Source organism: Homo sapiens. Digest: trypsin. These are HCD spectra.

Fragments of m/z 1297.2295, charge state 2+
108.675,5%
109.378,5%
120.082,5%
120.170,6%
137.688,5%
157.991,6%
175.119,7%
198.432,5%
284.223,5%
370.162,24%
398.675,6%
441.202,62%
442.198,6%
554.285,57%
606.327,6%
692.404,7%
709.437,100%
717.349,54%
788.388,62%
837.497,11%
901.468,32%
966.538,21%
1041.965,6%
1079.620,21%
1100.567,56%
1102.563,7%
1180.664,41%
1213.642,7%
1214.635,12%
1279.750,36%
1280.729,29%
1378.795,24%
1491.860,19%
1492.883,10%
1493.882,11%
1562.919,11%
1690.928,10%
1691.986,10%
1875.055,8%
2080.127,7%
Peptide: ELQALYALQ(deam)ALVVTLEQPPNLLR [favoured]; else ELQ(deam)ALYALQALVVTLEQPPNLLR [outside chance]
Protein match: Eukaryotic translation initiation factor 4 gamma 1 (EIF4G1, Q04637); Position in protein: 1521-1543; Precursor neutral mass: 2592.444 Da
Assigned peaks, assuming the first: 175.119 y1 | 692.404 y6-NH3 | 709.437 y6 | 837.497 y7 | 966.538 y8 | 1079.620 y9 | 1102.563 b10 | 1180.664 y10 | 1279.750 y11 | 1378.795 y12 | 1491.860 y13 | 1562.919 y14 | 1691.986 y15